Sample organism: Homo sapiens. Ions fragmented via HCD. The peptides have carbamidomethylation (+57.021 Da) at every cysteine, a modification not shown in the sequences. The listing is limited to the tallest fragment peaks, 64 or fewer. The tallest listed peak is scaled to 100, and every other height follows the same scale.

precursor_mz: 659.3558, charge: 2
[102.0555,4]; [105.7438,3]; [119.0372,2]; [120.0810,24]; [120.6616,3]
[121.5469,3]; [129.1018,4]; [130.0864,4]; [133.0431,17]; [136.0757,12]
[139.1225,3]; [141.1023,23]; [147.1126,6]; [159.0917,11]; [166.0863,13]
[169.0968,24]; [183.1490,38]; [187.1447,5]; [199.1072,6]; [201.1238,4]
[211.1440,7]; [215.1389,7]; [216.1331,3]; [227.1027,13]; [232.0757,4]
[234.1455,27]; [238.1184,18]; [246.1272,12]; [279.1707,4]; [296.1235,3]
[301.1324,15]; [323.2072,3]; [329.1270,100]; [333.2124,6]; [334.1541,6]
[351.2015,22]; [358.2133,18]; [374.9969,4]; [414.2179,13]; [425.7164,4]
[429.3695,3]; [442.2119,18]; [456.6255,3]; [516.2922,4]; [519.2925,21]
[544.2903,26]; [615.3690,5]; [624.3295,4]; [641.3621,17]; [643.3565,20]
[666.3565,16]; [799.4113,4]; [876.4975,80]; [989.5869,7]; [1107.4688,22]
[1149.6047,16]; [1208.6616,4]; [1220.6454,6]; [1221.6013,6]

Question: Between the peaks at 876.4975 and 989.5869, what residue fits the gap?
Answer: Delta = 113.0894; match: leucine or isoleucine (L/I) (residue mass 113.0841).

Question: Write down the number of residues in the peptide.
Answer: It has 11 residues.

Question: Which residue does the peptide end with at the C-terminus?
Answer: K (lysine).

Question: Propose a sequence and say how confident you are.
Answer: PACIPIFWVSK, firm

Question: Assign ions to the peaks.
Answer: F immonium (120.0810), y1-H2O (129.1018), y1-NH3 (130.0864), C(cam) immonium (133.0431), a2 (141.1023), y1 (147.1126), W immonium (159.0917), b2 (169.0968), int. IP-CO (183.1490), int. IP (211.1440), y2-H2O (216.1331), int. AC (232.0757), y2 (234.1455), a3 (301.1324), b3 (329.1270), y3 (333.2124), int. FW (334.1541), int. PIF (358.2133), a4 (414.2179), b4 (442.2119), y4 (519.2925), int. PIFW (544.2903), int. PIFWV (643.3565), y5 (666.3565), b7 (799.4113), y7 (876.4975), y8 (989.5869), y9 (1149.6047), y10 (1220.6454)

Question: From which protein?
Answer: Serine/threonine-protein kinase PLK1 (PLK1, P53350), residues 403 to 413.

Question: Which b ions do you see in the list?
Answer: b2, b3, b4 and b7.